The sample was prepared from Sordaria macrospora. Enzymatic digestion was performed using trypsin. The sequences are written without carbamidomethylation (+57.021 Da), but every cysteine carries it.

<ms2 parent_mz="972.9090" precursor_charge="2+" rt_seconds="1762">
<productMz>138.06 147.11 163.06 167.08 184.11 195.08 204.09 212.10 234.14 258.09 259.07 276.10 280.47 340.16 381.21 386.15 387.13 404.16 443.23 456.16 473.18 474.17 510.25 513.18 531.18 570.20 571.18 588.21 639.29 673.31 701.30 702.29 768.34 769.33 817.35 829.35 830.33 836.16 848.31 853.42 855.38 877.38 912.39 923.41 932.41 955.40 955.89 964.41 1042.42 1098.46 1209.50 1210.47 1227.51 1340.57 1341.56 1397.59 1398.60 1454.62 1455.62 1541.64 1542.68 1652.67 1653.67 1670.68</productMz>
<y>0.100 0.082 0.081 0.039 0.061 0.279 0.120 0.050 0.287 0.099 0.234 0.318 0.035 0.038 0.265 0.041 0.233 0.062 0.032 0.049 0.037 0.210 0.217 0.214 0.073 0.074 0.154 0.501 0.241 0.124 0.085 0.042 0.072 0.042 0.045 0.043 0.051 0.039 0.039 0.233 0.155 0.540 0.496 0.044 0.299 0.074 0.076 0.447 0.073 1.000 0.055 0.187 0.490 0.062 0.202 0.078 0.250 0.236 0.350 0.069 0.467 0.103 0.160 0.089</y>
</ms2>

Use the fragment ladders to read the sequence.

At charge 2+, a precursor m/z of 972.9090 gives a neutral mass of 1943.803 Da.

y ladder from the C-terminus, baseline water + proton = 19.018:
y1 147.11: +128.09 = K
y2 234.14: +87.03 = S
y3 381.21: +147.07 = F
y4 510.25: +129.04 = E
y5 639.29: +129.04 = E
y6 768.34: +129.05 = E
y7 855.38: +87.04 = S
y8 912.39: +57.01 = G
y 1098.46: +186.07 = a gap (could be W, or A + D, or E + G, in either order)
y 1227.51: +129.05 = E
y 1454.62: +227.11 = a gap (could be L/I + N, or Q + V, in either order)
y 1541.64: +87.02 = S
How far from the last y ion to MH+? 403.17 = a gap, left open

b ions, from the N-terminus, starting at a proton (1.007):
b2 276.10: +275.09 = a gap (could be M(+15.99) + Q, in either order)
b3 404.16: +128.06 = Q

These singly charged ions give only part of the sequence: [gap 275.09]QS[gap 227.11]E[gap 186.07]GSEEEFSK.

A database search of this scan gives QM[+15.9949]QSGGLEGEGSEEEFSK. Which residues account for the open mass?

275.09: QM[+15.9949], 275.094 by calculation
227.11: GGL, 227.127 by calculation
186.07: GE, 186.064 by calculation
Whole peptide: calculated 1943.805 Da, measured 1943.803.

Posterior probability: 99%
Fragment matches:
m/z 1098.46: y10
m/z 588.21: b6-NH3
m/z 912.39: y8
m/z 1227.51: y11
m/z 964.41: precursor-NH3^2+
m/z 1455.62: y14 iso1
m/z 276.10: b2
m/z 234.14: y2
m/z 381.21: y3
m/z 639.29: y5
m/z 1454.62: y14
m/z 259.07: b2-NH3
m/z 387.13: b3-NH3
m/z 510.25: y4
m/z 474.17: b4-NH3
m/z 1210.47: y11-NH3
m/z 1653.67: y16-NH3 iso1
m/z 855.38: y7
m/z 1652.67: y16-NH3
m/z 258.09: b2-H2O
m/z 701.30: b7-NH3
m/z 147.11: y1
m/z 1397.59: y13
m/z 531.18: b5-NH3
m/z 768.34: y6
m/z 1541.64: y15
m/z 404.16: b3
m/z 1340.57: y12
m/z 1209.50: y11-H2O
m/z 830.33: b8-NH3
m/z 212.10: b2-CH4SO
m/z 829.35: b8-H2O
m/z 386.15: b3-H2O
m/z 340.16: b3-CH4SO
m/z 473.18: b4-H2O